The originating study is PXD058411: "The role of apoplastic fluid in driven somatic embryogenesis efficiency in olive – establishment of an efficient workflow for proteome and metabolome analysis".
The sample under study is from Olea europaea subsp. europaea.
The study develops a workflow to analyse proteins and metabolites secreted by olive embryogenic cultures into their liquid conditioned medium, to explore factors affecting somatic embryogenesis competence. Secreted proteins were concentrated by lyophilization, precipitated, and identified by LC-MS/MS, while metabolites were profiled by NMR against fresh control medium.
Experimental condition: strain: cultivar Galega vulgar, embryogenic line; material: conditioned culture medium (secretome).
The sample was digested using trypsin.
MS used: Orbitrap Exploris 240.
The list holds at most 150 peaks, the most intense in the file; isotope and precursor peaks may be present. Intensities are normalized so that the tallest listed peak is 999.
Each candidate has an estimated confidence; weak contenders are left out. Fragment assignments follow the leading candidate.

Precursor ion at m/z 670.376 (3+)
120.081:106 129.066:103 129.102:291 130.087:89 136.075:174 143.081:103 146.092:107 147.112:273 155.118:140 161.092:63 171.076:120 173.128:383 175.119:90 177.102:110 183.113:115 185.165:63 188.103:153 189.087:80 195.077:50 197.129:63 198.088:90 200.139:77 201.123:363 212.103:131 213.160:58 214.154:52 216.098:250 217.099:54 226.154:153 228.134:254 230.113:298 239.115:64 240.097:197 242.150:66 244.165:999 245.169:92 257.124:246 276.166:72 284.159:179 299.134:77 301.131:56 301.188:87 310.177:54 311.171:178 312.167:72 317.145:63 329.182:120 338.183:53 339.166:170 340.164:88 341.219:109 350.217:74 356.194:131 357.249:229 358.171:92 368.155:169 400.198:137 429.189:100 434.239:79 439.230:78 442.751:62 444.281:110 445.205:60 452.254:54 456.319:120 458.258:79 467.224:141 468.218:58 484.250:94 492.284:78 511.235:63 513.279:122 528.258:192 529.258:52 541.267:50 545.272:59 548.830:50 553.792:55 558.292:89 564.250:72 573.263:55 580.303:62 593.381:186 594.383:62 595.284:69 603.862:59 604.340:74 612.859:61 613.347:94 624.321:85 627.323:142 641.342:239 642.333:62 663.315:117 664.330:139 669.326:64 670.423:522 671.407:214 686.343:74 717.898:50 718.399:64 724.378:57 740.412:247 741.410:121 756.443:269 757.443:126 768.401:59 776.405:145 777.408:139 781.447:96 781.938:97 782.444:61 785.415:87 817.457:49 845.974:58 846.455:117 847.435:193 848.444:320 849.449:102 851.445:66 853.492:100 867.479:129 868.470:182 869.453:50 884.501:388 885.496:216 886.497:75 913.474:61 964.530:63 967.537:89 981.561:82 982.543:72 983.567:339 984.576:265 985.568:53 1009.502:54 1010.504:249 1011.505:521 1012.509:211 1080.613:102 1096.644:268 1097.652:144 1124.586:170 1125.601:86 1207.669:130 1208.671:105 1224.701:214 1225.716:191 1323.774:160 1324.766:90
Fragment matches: y1-18 129.102, y1-17 130.087, imm Y 136.075, y1 147.112, a2 173.128, b2-18 183.113, b2 201.123, y2-18 226.154, y2 244.165, y2+i 245.169, b3-18 284.159, internal STQ-18 299.134, internal STQ 317.145, internal VQL 341.219, internal HVL 350.217, internal QQV 356.194, y3 357.249, internal TQQ 358.171, internal YHV 400.198, internal QYH 429.189, y7-17^2 434.239, y7^2 442.751, internal STQQ 445.205, y4 456.319, internal QQQV 484.250, y8^2 492.284, internal YHVL 513.279, internal VQYH 528.258, internal VQYH+i 529.258, b5-17 541.267, y9^2 548.830, b5 558.292, y5 593.381, y5+i 594.383, y10-17^2 604.340, y10^2 612.859, b6 686.343, y12-17^2 717.898, y12-17^2+i 718.399, y6 756.443, y6+i 757.443, b7-17 768.401, y13-17^2 781.938, y13-17^2+i 782.444, b7 785.415, y14-17^2 845.974, y7-17 867.479, y7 884.501, y7+i 885.496, y7+2i 886.497, b8 913.474, y8 983.567, y8+i 984.576, y9 1096.644, y9+i 1097.652, y10-17 1207.669, y10-17+i 1208.671, y10 1224.701, y11 1323.774
Proposed sequence: LSTQQQVQLVQYHVLPK (0.99)
Modified residues: none; Molecular formula: C91H149N25O26; Monoisotopic mass: 2008.1106 Da; Matched intensity: 45%; Bonds covered: 13 of 16; Precursor neutral mass: 2008.106 Da